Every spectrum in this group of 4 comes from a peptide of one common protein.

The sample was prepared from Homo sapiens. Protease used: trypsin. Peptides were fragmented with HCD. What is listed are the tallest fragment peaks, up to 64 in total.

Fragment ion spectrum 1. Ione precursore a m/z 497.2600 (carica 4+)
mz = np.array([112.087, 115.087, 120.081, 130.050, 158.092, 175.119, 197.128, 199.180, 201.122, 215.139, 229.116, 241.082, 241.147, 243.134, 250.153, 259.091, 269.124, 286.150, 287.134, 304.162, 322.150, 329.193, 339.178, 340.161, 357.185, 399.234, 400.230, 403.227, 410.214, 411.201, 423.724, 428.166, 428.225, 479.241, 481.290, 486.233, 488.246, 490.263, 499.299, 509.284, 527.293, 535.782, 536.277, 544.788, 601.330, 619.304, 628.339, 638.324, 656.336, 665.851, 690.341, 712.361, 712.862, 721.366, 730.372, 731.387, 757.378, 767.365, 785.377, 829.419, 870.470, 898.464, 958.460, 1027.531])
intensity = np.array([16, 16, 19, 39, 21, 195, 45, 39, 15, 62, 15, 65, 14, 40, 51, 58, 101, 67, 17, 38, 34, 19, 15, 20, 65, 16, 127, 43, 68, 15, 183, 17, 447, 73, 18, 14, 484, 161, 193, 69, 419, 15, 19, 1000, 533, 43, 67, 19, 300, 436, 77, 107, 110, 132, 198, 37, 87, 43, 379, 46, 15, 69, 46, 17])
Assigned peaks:
y1	175.119
y2	304.162
y3	403.227
y4	490.263
y5	619.304
y6	690.341
y7++	423.724
y8++	488.246
y9++	544.788
y10++	601.330
y11++	665.851
y12++	730.372
b2	286.150
b3	357.185
b4	428.225
b5	527.293
b6	656.336
b7	785.377
b8	898.464
y1-NH3	158.092
y2-NH3	287.134
y7-NH3	829.419
y8-NH3	958.460
y8-H2O++	479.241
y9-H2O++	535.782
y9-NH3++	536.277
y12-H2O++	721.366
b2-NH3	269.124
b3-H2O	339.178
b3-NH3	340.161
b4-H2O	410.214
b4-NH3	411.201
b5-H2O	509.284
b6-H2O	638.324
b7-H2O	767.365
a3	329.193
a4	400.230
a5	499.299
a6	628.339
a7	757.378
a8	870.470
VE-CO internal	201.122
EL-CO internal	215.139
VE internal	229.116
EE-H2O internal	241.082
EL internal	243.134
EE internal	259.091
LER internal	399.234
ERAE internal	486.233
immonium R-NH3	112.087
Putative IDs:
* ERAAVEELLERAESVER: very high, 99%

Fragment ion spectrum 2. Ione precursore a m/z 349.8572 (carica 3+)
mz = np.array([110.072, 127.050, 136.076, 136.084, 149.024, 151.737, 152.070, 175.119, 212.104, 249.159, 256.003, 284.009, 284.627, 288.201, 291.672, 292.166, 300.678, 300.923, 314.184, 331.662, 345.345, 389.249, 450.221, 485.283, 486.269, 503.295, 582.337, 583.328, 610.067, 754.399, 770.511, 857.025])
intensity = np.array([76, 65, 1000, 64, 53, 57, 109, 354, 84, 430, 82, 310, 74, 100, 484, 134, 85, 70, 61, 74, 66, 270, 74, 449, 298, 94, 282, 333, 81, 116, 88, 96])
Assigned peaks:
y1	175.119
y2	288.201
y3	389.249
y4	503.295
y5++	300.678
y4-H2O	485.283
y4-NH3	486.269
y5-H2O	582.337
y5-NH3	583.328
y5-H2O++	291.672
y5-NH3++	292.166
a2	249.159
NP internal	212.104
immonium Y	136.076
Putative IDs:
* LYGNPNTLR: very high, 99%

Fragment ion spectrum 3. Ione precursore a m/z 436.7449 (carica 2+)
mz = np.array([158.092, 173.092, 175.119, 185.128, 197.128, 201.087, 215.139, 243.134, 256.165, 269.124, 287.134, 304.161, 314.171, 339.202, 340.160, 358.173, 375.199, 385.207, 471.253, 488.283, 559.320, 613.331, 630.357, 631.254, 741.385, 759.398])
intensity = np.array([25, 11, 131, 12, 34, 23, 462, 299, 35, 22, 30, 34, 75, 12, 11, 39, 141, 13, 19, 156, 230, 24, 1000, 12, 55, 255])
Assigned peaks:
y1	175.119
y2	304.161
y3	375.199
y4	488.283
y5	559.320
y6	630.357
y7	759.398
b2	243.134
b3	314.171
b4	385.207
y1-NH3	158.092
y2-NH3	287.134
y3-NH3	358.173
y4-NH3	471.253
y6-NH3	613.331
y7-H2O	741.385
a2	215.139
Q(deam)A-CO internal	173.092
AL internal	185.128
Q(deam)A internal	201.087
AAL internal	256.165
Putative IDs:
* LQ(deam)AALAER: very high, 99%

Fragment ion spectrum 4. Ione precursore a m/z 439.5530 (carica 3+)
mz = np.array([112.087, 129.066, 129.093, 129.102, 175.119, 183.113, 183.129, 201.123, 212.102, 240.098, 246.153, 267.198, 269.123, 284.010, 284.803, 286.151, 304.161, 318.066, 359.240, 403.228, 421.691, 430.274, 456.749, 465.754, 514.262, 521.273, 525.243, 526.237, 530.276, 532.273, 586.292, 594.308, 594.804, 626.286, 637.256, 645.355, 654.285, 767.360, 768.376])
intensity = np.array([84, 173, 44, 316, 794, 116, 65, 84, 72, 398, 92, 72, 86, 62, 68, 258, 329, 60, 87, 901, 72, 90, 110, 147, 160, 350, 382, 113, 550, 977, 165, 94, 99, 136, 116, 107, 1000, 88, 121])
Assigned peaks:
y1	175.119
y2	304.161
y3	403.228
y4	532.273
y5	645.355
y7++	465.754
y8++	530.276
y9++	594.308
y2-H2O	286.151
y4-H2O	514.262
y7-H2O++	456.749
y8-H2O++	521.273
b2-H2O	240.098
b4-H2O	525.243
b5-H2O	654.285
immonium R-NH3	112.087
Putative IDs:
* EQERQ(deam)LEVER: very high, 99%

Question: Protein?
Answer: Tubulin-specific chaperone C (TBCC, Q15814).

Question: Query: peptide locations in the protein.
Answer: EQERQLEVER (33-42), ERAAVEELLERAESVER (67-83), LQAALAER (120-127), LYGNPNTLR (218-226).

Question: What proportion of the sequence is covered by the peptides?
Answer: 44 of 346 residues, which is 13%.